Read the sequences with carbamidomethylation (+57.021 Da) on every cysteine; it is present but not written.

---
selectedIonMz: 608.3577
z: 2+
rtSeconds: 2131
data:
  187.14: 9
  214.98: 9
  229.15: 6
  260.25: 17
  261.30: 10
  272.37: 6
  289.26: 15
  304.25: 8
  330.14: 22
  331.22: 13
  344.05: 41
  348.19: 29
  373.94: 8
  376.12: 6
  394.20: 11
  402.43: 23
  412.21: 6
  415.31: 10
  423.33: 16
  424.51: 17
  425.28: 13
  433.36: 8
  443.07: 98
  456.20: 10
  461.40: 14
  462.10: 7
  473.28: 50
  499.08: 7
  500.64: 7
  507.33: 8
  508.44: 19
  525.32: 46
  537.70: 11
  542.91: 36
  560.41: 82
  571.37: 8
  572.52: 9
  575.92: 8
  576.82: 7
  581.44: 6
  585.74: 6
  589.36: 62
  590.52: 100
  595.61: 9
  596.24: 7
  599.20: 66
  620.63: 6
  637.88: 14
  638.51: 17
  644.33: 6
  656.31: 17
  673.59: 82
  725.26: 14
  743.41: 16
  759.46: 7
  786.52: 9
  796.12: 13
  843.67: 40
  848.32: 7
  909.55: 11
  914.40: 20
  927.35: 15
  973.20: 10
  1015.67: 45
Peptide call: TVTAGIISALNR (secure)
Mods: none | Monoisotopic mass: 1214.6983 Da | Mass error: +2.1 ppm | Explained intensity: 43% | Protein: PDZ domain-containing protein (hhoB, A0A1F2PLH3) | Organism: Acetobacterium wieringae | Order not shown by the fragments: T1-V2, N11-R12
Peak labels: 289.26: y2+ | 402.43: y3+ | 412.21: b5-H2O+ | 456.20: y4-NH3+ | 473.28: y4+ | 508.44: y10++ | 525.32: b6-H2O+ | 560.41: y5+ | 599.20: precursor-H2O++ | 638.51: b7-H2O+ | 656.31: b7+ or y6-NH3+ | 673.59: y6+ | 743.41: b8+ | 786.52: y7+ | 843.67: y8+ | 909.55: b10-H2O+ | 914.40: y9+ | 1015.67: y10+

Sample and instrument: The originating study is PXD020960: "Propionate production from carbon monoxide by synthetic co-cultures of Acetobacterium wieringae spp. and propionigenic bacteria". Species in the dataset: Acetobacterium wieringae and Anaerotignum neopropionicum DSM 3847. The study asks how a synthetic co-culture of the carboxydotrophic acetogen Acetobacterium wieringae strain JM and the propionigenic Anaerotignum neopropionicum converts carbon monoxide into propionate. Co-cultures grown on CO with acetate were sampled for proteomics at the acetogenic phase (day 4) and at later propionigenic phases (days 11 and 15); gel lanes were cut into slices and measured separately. Sample details: strain: Acetobacterium wieringae strain JM + Anaerotignum neopropionicum DSM 3847; material: cell pellet; treatment: carbon monoxide with 20 mM acetate; medium: basal medium with 1 mM formate, 0.1 g/L yeast extract, 20 mM acetate, CO/N2/CO2 (50:30:20) headspace; time: day 15; extract: SDS lysate, in-gel trypsin digest; fraction: gel slice 3. Cleaved with trypsin. The instrument was LTQ Orbitrap, and the fragmentation method was CID. Fragment tolerance: 0.5 m/z.